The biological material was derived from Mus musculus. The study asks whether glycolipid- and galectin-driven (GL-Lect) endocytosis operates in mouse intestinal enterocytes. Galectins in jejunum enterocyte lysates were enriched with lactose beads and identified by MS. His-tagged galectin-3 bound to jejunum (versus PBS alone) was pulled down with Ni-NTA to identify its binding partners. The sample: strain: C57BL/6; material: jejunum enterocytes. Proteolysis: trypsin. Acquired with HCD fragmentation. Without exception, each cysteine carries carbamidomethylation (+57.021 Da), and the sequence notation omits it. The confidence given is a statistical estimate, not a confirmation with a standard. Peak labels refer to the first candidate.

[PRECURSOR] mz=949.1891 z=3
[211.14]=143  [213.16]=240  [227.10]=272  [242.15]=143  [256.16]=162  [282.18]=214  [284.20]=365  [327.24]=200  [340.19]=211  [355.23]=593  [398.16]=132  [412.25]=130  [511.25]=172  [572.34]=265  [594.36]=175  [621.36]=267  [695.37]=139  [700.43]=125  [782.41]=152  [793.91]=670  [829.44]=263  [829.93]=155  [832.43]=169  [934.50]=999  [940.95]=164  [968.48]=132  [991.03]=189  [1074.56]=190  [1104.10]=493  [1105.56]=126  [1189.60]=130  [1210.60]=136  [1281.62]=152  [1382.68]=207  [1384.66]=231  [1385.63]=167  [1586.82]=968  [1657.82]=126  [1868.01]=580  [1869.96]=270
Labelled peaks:
* 572.34 = y5
* 700.43 = y6 +K
* 1074.56 = y9 +NME
* 1586.82 = y15
* 793.91 = y15^2+
* 829.44 = y16^2+ +A
* 1868.01 = y18 +PL
* 934.50 = y18^2+
* 991.03 = y19^2+ +I
* 1104.10 = y21^2+ +PE
* 1189.60 = y23^2+ +GN
* 213.16 = b2 +LV
* 284.20 = b3 +A
* 355.23 = b4 +A
* 621.36 = b7-18
* 327.24 = a4
* 211.14 = int IP
* 227.10 = int PE
* 242.15 = int VAA
* 256.16 = int AAI
* 282.18 = int PLA
* 340.19 = int PEI
* 398.16 = int GNPE
Possible identities: {"LVAAIGNPEIPLAPGSGTINMEKPQSIK": "90%"}
Modified residues: none
Precursor mass error: +1.2 ppm
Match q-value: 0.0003
Protein match: Phospholipase B1, membrane-associated (Plb1, Q3TTY0)
Location: 76-103
Organism: Mus musculus
Residues the ladder does not order: L1-V2, G6-N7, P8-E9, P11-L12, P14-I19, N20-E22, P24-K28